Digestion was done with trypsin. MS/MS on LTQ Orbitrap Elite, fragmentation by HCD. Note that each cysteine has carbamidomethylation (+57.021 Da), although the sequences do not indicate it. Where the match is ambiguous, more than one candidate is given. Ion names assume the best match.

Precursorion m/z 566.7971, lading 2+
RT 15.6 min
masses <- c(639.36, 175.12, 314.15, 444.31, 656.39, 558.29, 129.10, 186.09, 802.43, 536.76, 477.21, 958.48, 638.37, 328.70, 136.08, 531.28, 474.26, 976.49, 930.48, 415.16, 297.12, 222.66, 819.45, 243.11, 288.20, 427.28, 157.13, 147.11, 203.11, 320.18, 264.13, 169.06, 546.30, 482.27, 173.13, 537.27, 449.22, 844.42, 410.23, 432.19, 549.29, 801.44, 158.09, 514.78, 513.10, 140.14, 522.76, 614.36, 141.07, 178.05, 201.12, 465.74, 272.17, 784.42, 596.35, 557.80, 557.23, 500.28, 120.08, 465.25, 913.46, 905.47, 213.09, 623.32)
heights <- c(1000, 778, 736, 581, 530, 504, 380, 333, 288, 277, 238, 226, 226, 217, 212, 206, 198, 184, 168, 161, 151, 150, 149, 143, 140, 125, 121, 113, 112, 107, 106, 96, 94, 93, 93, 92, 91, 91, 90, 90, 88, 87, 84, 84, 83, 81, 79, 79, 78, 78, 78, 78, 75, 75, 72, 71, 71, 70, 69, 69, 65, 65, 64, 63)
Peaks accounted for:
mz,ion
136.08,Y immonium
158.09,a2
169.06,b2-NH3
175.12,y1
186.09,b2
213.09,int. PD
243.11,int. NQ
297.12,b3-NH3
314.15,b3
320.18,y5-NH3++
328.70,y5++
410.23,y6++
427.28,y3-NH3
444.31,y3
449.22,a4
465.25,y7-H2O++
465.74,y7-NH3++
474.26,y7++
477.21,b4
482.27,int. PDLR
522.76,y8-NH3++
531.28,y8++
558.29,parent-NH3++
638.37,y5-H2O
639.36,y5-NH3
656.39,y5
801.44,y6-H2O
802.43,y6-NH3
819.45,y6
930.48,y7-NH3
958.48,b8
Sequences that fit:
1. ANQYPDLRR 99%
Theoretical neutral mass: 1131.5785 Da; Precursor mass error: +1.0 ppm; Intensity explained: 69%; Cleavages seen: 6 of 8; Measured neutral mass: 1131.580 Da; Residues the ladder does not order: P5-D6, L7-R8